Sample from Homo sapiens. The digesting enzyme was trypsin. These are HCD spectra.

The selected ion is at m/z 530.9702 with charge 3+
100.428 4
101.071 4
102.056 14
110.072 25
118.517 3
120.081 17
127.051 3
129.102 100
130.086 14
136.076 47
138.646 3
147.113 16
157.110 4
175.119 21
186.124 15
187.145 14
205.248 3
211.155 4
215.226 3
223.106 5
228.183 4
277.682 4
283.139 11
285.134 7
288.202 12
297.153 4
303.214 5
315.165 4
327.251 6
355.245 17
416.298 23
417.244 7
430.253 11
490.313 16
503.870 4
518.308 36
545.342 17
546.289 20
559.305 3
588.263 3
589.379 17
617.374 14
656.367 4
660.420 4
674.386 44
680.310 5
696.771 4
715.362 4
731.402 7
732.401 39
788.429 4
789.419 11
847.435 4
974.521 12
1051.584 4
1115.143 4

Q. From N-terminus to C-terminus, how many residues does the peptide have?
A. Length: 13 residues.

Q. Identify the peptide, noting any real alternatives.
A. RVVYVDGKEEIRK (99%)

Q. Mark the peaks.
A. y1 (147.11), y2 (303.21), y3 (416.30), y4 (545.34), y5 (674.39), y7²⁺ (430.25), y8 (974.52), b3 (355.25), b4 (518.31), b5 (617.37), b6 (732.40), b7 (789.42), y1-H2O (129.10), y1-NH3 (130.09), y5-H2O (656.37), b2-NH3²⁺ (120.08), a2 (228.18), a3 (327.25), a4 (490.31), a5 (589.38), GK internal (186.12), GKE-H2O internal (297.15), GKE internal (315.17), E immonium (102.06), Y immonium (136.08)

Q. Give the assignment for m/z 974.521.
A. That's y8 at m/z 974.521, in other words the last 8 residues (DGKEEIRK), charge 1+.

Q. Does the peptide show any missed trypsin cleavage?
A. Yes; the enzyme missed 3, after R1, K8 and R12.

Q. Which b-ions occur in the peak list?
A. b3, b4, b5, b6 and b7.

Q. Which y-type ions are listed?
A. y1, y2, y3, y4, y5, y7 and y8.